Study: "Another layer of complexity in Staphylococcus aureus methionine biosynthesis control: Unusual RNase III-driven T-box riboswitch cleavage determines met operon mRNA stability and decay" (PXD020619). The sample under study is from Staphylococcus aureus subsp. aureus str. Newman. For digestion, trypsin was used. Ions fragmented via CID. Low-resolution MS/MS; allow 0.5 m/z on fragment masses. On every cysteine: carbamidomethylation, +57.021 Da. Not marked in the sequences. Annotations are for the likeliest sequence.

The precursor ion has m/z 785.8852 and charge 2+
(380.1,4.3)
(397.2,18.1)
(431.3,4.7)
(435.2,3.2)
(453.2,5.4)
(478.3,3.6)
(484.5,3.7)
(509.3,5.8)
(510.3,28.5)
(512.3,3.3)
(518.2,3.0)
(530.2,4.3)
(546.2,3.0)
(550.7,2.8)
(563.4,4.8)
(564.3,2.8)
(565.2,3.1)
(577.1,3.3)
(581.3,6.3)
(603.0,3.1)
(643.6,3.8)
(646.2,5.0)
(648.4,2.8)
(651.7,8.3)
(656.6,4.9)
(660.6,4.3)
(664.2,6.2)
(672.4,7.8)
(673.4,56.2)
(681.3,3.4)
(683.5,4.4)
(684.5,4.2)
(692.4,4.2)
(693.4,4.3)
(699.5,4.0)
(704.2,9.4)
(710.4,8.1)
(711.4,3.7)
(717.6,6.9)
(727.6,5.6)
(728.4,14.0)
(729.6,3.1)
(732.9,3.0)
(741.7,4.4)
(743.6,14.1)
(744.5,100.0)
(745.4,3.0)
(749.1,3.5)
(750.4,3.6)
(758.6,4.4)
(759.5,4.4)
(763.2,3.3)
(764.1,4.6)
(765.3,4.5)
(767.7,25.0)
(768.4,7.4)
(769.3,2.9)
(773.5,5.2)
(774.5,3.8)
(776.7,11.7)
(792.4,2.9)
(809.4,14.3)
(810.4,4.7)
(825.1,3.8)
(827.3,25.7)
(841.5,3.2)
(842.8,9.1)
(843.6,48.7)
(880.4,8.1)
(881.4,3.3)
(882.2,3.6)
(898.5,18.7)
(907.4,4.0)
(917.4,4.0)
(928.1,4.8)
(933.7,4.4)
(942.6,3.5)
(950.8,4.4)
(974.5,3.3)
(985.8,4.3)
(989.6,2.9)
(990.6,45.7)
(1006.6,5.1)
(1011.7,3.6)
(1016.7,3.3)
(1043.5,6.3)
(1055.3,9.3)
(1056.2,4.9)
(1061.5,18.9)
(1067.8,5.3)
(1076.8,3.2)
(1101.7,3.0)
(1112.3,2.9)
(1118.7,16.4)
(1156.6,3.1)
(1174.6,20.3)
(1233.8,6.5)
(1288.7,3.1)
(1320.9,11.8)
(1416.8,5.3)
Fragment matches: y3 (397.2) | b4-H2O (435.2) | b4 (453.2) | y4 (510.3) | b5-H2O (563.4) | b5 (581.3) | y5 (673.4) | b6-H2O (710.4) | b6 (728.4) | b6 isotope (729.6) | y6 (744.5) | y6 isotope (745.4) | parent-H2O++ (776.7) | b7-H2O (809.4) | b7 (827.3) | y7 (843.6) | b8-H2O (880.4) | b8 (898.5) | y8 (990.6) | b9-H2O (1043.5) | b9 (1061.5) | y9-NH3 (1101.7) | y9 (1118.7) | b10-H2O (1156.6) | b10 (1174.6) | b11 (1288.7) | y11 (1320.9) | b12 (1416.8)
Proposed peptide: YSSDQFVAYLNQK[Label:13C(6)15N(2)]
Match probability: 0.99
Mass error: +0.2 ppm
Bonds covered: 10 of 12
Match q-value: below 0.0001
Protein match: Cyclic-di-AMP phosphodiesterase (NWMN_0013, A0A0H3K601)
Residues: 220-232
Precursor neutral mass: 1569.756 Da